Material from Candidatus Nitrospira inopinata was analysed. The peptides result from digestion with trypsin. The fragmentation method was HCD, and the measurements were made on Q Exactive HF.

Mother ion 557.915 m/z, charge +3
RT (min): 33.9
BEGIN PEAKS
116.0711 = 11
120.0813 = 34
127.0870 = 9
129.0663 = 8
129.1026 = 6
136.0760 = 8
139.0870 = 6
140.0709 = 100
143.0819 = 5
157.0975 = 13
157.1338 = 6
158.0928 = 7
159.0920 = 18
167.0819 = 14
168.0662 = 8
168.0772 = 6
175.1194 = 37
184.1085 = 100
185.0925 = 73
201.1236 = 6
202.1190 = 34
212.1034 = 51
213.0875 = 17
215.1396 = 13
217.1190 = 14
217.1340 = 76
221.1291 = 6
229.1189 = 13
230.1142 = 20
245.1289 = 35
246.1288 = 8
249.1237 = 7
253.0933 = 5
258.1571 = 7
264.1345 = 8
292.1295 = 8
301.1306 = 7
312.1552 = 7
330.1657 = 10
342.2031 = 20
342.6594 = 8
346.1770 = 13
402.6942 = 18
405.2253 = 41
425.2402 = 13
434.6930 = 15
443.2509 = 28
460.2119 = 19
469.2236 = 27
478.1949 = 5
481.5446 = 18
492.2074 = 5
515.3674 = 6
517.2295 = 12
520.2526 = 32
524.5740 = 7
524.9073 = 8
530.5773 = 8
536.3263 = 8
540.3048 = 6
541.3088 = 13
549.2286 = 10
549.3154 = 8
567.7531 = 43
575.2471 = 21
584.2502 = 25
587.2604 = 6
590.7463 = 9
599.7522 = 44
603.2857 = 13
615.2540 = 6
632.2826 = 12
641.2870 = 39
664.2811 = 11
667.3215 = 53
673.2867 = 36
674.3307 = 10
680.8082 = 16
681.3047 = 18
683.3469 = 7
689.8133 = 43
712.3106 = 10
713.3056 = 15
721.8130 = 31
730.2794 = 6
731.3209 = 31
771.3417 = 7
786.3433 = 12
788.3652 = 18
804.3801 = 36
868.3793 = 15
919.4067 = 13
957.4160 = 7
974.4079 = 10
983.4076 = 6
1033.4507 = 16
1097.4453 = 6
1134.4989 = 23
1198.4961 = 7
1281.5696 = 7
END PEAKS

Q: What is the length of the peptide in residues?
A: Length: 13 residues.

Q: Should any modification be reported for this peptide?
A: Yes, it bears oxidation on M12.

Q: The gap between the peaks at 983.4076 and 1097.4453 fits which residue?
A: The observed gap, 114.0377, agrees with the residue mass of asparagine (N), 114.0429.

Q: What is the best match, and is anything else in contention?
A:
#1 QTPFTNDHFDFM(+15.99)R: 99%

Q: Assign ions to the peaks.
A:
120.08	imm(F)
158.09	y1-NH3+
175.12	y1+
202.12	a2+
212.10	b2-H2O+
213.09	b2-NH3+
230.11	b2+
258.16	y2-CH4SO+
346.18	internal TPF
402.69	y6-CH4SO++
405.23	y3-CH4SO+
434.69	y6++
469.22	y3+
478.19	internal FTND
481.54	y11+++
492.21	y7++
517.23	y8-CH4SO++
520.25	y4-CH4SO+
549.23	y8++
567.75	y9-CH4SO++
575.25	internal PFTND
584.25	y4+
590.75	y9-H2O++
599.75	y9++
641.29	y10-CH4SO++
664.28	y10-H2O++
667.32	y5-CH4SO+
673.29	y10++
689.81	y11-CH4SO++
712.31	internal PFTNDH
713.31	y5-H2O+
721.81	y11++
731.32	y5+
786.34	b7-H2O+
804.38	y6-CH4SO+
868.38	y6+
919.41	y7-CH4SO+
983.41	y7+
1033.45	y8-CH4SO+
1097.45	y8+
1134.50	y9-CH4SO+
1198.50	y9+
1281.57	y10-CH4SO+